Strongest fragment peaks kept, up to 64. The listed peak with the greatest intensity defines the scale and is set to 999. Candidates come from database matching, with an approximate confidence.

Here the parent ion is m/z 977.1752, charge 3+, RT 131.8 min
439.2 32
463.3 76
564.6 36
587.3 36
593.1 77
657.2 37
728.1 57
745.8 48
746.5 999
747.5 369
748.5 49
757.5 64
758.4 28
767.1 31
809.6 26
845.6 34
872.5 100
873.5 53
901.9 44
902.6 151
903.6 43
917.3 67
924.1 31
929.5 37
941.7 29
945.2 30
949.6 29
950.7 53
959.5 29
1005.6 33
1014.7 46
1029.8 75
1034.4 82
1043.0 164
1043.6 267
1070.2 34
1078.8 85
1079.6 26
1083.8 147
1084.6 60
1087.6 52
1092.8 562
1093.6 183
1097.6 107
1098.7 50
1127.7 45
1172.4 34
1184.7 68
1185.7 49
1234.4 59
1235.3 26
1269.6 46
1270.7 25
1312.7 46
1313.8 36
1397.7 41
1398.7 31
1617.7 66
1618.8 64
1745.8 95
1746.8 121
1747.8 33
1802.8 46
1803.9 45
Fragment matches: y2 at 463.3; y5 at 746.5; y6 at 845.6; y7 at 902.6; y9 at 1127.7; y10 at 1184.7; y10(2+) at 593.1; y11 at 1312.7; y13(2+) at 767.1; y19(2+) at 1029.8; y22(2+) at 1172.4; b5 at 587.3; b7 at 757.5; b8 at 872.5; b9 at 929.5; b11 at 1097.6; b13 at 1269.6; b14 at 1397.7; b15(2+) at 728.1; b16 at 1617.7; b16(2+) at 809.6; b17 at 1745.8; b18 at 1802.8; b18(2+) at 901.9; b19(2+) at 950.7; b20(2+) at 1014.7; b21(2+) at 1043.0; b22(2+) at 1092.8; b25(2+) at 1234.4; y20-NH3(2+) at 1078.8; b20-H2O(2+) at 1005.6; b21-H2O(2+) at 1034.4; b22-H2O(2+) at 1083.8; y5 iso1 at 747.5; b7 iso1 at 758.4; y7 iso1 at 903.6; b11 iso1 at 1098.7; y10 iso1 at 1185.7; b13 iso1 at 1270.7; y11 iso1 at 1313.8; b14 iso1 at 1398.7; b16 iso1 at 1618.8; b17 iso1 at 1746.8; b18 iso1 at 1803.9
Possible sequences:
  [TMT6plex]-GATGAGLDGPAGDQGYQGPQGVP[Oxidation]GISK[TMT6plex] (70%)
Neutral mass: 2928.504 Da

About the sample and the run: Organism(s): Mus musculus. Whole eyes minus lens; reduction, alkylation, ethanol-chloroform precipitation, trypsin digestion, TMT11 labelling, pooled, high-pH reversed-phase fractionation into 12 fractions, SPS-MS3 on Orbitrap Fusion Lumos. The protease used was trypsin. Precursors were fragmented using CID; instrument: Orbitrap Fusion Lumos. MS2 resolution: low (0.5 m/z tolerance).